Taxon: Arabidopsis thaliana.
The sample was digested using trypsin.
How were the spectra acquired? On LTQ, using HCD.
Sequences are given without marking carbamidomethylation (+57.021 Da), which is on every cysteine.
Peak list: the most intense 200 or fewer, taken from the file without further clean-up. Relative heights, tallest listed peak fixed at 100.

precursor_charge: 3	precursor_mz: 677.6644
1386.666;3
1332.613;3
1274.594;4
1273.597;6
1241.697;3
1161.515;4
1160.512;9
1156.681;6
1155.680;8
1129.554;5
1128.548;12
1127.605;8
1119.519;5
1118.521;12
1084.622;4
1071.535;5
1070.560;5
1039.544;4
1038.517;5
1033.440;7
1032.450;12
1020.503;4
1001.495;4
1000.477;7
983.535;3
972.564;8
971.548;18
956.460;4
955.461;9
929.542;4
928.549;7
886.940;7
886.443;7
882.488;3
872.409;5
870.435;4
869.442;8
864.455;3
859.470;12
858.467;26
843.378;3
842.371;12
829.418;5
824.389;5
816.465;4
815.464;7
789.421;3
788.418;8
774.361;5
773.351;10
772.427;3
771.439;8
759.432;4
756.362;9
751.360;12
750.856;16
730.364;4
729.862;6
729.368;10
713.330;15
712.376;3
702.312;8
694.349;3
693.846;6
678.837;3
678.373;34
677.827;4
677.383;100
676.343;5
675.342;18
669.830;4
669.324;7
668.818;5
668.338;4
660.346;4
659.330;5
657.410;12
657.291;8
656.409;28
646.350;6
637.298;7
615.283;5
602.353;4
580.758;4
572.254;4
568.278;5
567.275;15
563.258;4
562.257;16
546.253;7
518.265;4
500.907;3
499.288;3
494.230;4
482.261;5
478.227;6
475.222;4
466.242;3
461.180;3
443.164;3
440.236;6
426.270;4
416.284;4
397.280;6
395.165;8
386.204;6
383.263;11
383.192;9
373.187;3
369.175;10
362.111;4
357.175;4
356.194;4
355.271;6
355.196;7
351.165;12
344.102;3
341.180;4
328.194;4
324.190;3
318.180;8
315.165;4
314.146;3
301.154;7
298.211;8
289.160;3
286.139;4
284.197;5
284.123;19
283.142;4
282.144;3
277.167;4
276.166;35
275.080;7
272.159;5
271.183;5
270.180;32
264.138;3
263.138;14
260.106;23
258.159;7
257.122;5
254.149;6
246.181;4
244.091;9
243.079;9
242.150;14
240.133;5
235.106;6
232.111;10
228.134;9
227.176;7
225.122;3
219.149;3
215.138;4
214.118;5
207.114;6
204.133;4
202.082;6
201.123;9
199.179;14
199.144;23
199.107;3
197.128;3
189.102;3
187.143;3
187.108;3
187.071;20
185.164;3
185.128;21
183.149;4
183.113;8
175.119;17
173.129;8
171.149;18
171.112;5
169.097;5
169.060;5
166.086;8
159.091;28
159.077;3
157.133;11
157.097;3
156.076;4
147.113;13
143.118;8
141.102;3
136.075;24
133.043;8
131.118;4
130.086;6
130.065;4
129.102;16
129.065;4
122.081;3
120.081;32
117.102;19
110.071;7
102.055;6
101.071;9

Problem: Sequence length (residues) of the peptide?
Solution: A total of 18 residues.

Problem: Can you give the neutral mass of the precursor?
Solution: In daltons, 2029.971, from (m/z − 1.00728) × 3.

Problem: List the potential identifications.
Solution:
1. VCNSLALLQCVASHSDTR [99%]

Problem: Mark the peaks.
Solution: 101.071 imm Q; 110.071 imm H; 133.043 imm C(cam); 175.119 y1; 232.111 a2; 258.159 y2-H2O; 260.106 b2; 276.166 y2; 277.167 y2 isotope; 373.187 y3-H2O; 443.164 b4-H2O; 461.180 b4; 478.227 y4; 572.254 y10-NH3^2; 580.758 y10^2; 615.283 y5; 637.298 y11^2; 693.846 y12^2; 694.349 y12^2 isotope; 702.312 y6; 729.368 y13^2; 773.351 y7; 774.361 y7 isotope; 829.418 y15^2; 872.409 y8; 886.443 y16^2; 886.940 y16^2 isotope; 1032.450 y9; 1160.512 y10; 1161.515 y10 isotope; 1273.597 y11; 1274.594 y11 isotope; 1386.666 y12

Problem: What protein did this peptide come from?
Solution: Cell differentiation protein RCD1 homolog (At3g20800, A0A384KHS9), residues 106 to 123 (not unique: other genes encoding it, 3).